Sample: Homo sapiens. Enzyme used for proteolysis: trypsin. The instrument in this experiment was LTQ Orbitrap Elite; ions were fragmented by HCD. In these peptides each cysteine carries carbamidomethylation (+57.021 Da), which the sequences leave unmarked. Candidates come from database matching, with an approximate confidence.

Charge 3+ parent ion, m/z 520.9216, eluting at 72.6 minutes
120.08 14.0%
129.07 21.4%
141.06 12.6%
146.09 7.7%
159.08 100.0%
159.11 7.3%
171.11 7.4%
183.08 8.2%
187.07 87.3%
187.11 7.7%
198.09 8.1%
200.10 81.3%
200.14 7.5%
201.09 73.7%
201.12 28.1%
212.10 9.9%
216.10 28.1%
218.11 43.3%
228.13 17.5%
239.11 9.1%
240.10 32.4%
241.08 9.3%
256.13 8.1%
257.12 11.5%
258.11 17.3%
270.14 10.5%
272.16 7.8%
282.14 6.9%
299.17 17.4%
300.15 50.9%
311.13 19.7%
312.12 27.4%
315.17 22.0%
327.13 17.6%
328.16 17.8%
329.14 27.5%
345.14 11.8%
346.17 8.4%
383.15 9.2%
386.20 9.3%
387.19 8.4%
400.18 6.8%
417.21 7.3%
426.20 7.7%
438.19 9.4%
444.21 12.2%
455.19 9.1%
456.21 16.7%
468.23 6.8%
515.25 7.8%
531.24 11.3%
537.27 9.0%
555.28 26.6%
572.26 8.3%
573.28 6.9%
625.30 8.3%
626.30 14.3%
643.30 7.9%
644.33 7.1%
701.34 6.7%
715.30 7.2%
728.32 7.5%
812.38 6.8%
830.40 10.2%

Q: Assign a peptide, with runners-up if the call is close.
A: DALSSVQESQVAQQA (prob. 99%)

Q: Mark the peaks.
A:
m/z 218.11: y2 +QA
m/z 346.17: y3 +Q
m/z 417.21: y4 +A
m/z 644.33: y6 +QV
m/z 187.07: b2 +DA
m/z 300.15: b3 +L
m/z 387.19: b4 +S
m/z 573.28: b6 +SV
m/z 701.34: b7 +Q
m/z 200.10: y2-18
m/z 201.09: y2-17
m/z 328.16: y3-18
m/z 329.14: y3-17
m/z 400.18: y4-17
m/z 282.14: b3-18
m/z 456.21: b5-18
m/z 555.28: b6-18
m/z 812.38: b8-18
m/z 159.08: a2
m/z 272.16: a3
m/z 159.11: SV-28 internal
m/z 171.11: VA internal
m/z 187.11: SV internal
m/z 198.09: SQ-18 internal
m/z 200.14: VQ-28 internal
m/z 201.12: LS internal
m/z 216.10: SQ internal
m/z 228.13: VQ internal
m/z 240.10: QE-18 internal
m/z 257.12: QQ internal
m/z 258.11: QE internal
m/z 299.17: QVA internal
m/z 315.17: SVQ internal
m/z 327.13: QES-18 internal
m/z 345.14: QES internal
m/z 386.20: SQVA internal
m/z 444.21: SVQE internal